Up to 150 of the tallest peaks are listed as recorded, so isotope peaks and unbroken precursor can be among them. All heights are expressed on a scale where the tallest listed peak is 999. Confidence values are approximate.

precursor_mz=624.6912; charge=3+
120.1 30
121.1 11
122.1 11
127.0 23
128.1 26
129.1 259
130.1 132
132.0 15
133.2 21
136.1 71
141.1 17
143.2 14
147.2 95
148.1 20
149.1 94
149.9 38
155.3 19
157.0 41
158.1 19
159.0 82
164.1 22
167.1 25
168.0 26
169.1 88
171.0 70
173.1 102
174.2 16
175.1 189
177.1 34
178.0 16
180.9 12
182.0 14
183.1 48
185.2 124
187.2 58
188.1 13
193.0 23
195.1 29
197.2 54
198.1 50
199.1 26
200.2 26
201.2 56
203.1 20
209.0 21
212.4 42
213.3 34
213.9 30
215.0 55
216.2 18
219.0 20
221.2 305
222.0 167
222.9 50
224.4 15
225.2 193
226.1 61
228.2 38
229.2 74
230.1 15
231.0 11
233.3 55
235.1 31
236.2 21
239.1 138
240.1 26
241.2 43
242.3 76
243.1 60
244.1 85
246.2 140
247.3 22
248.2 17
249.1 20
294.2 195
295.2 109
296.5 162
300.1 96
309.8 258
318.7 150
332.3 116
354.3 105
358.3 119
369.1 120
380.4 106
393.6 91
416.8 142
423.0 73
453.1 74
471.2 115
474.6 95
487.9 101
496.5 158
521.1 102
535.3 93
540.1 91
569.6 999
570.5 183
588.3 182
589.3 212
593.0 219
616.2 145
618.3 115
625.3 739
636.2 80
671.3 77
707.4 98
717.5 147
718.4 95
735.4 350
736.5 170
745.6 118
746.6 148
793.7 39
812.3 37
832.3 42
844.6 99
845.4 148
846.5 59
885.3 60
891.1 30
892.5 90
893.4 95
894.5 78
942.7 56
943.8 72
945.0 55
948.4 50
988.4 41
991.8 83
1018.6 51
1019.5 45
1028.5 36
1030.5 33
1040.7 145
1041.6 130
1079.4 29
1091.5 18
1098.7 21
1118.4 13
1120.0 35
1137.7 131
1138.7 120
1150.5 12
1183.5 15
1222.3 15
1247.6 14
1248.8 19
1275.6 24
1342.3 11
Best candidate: GPKDHTVPPVVEELKVK
Probability correct: 0.99
Elemental formula: C85H142N22O25
Intensity explained: 28%
Cleavages seen: 8 of 16
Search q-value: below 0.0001
Neutral mass: 1871.052 Da
Fragment matches:
* 127.0 = a(2)
* 129.1 = y(1)-H2O
* 147.2 = y(1)
* 228.2 = y(2)-H2O
* 229.2 = y(2)-NH3
* 246.2 = y(2)
* 318.7 = b(6)^2
* 416.8 = b(8)^2
* 521.1 = y(9)^2
* 535.3 = b(5)
* 569.6 = y(10)^2
* 618.3 = b(6)-H2O
* 636.2 = b(6)
* 707.4 = a(7)
* 717.5 = b(7)-H2O
* 735.4 = b(7)
* 736.5 = b(7)+i
* 745.6 = y(6)
* 844.6 = y(7)
* 1028.5 = b(10)
* 1040.7 = y(9)
* 1137.7 = y(10)

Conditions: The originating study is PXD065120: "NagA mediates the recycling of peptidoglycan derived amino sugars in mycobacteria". The sample analysed here came from Mycolicibacterium smegmatis. Sample details: material: whole cells; medium: Middlebrook 7H9; time: mid-exponential phase (OD600 0.8); genotype: wild type. Proteolytic enzyme: trypsin. MS used: Orbitrap Fusion. Fragment tolerance: 0.5 m/z.